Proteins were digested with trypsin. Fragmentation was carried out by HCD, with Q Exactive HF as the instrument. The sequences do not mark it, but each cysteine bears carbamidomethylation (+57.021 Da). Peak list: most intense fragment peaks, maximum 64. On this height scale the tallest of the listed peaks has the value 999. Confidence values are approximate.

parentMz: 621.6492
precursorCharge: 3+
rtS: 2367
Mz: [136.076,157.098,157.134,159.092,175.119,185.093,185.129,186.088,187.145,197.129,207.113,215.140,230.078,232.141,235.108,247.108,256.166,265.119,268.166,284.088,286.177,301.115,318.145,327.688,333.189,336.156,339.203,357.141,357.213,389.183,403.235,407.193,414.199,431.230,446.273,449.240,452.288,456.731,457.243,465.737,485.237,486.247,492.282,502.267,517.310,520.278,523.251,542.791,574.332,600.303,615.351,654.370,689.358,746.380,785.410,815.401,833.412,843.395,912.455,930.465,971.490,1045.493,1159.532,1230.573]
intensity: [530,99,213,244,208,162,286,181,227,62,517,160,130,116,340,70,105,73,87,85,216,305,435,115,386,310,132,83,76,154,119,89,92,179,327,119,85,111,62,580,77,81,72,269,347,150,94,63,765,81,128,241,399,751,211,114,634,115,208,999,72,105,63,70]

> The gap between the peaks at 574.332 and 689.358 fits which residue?
Gap of 115.026 observed, consistent with residue mass 115.027 for asparagine (N) with deamidation.

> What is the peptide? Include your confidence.
#1 AYTIAIANDPSGN[+0.9840]GAITGR (confidence 0.99)

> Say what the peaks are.
mz,ion
175.119,y1
232.141,y2
333.189,y3
446.273,y4
517.310,y5
574.332,y6
689.358,y7
746.380,y8
833.412,y9
930.465,y10
465.737,y10²⁺
1045.493,y11
523.251,y11²⁺
1159.532,y12
1230.573,y13
235.108,b2
336.156,b3
449.240,b4
520.278,b5
815.401,y9-H2O
912.455,y10-H2O
456.731,y10-H2O²⁺
318.145,b3-H2O
431.230,b4-H2O
502.267,b5-H2O
615.351,b6-H2O
207.113,a2
492.282,a5
157.098,int PS-CO
157.134,int IA-CO
185.093,int PS
185.129,int IA
186.088,int AN
187.145,int TI-CO
197.129,int TI-H2O
215.140,int TI
230.078,int ND
247.108,int YT-H2O
256.166,int AIA
265.119,int YT
268.166,int TIA-H2O
286.177,int TIA
301.115,int AND
357.141,int DPSG
414.199,int IAND
136.076,imm(Y)

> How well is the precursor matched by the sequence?
Expected m/z 621.6463; deviation +4.7 ppm.

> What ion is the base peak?
That's y10 at m/z 930.465, in other words the last 10 residues (PSGNGAITGR), charge 1+.